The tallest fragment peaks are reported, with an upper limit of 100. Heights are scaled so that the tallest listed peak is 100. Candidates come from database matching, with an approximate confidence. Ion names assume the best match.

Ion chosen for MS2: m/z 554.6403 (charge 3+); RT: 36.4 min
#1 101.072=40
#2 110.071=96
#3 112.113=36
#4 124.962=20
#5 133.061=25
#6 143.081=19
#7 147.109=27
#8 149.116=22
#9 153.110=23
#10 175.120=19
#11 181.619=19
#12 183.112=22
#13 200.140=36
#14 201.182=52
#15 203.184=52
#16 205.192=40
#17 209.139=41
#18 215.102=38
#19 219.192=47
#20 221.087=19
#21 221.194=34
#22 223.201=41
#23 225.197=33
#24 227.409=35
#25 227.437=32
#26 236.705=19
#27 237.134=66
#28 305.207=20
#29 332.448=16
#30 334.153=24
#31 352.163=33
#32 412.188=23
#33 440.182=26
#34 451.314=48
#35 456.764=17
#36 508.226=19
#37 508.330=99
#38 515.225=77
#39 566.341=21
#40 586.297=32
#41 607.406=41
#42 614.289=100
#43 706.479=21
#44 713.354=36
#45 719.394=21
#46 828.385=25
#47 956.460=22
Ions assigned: 451.31 y1 +K(itraq8); 508.33 y2 +G; 607.41 y3 +V; 706.48 y4 +V; 237.13 b2 +HV; 352.16 b3 +D; 515.23 b4 +Y; 614.29 b5 +V; 713.35 b6 +V; 828.39 b7 +D; 956.46 b8 +Q; 334.15 b3-H2O; 209.14 a2; 586.30 a5; 215.10 int VD; 101.07 immonium Q; 110.07 immonium H
Best candidate: HVDYVVDQVVGK(itraq8)
Est. probability: 99%
Next best: none close
PTMs: an iTRAQ 8-plex tag on K12
Calculated mass: 1660.9091 Da
Precursor mass error: -6.0 ppm
Bond coverage: 10 of 11
Residues whose order the peaks leave open: H1-V2

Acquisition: Material from Capra hircus was analysed. The sample: strain: Anhui white goat; material: ovary; itraq mix: prepubertal and pubertal ovaries. Protease for the digest: trypsin. Recorded on Q Exactive HF.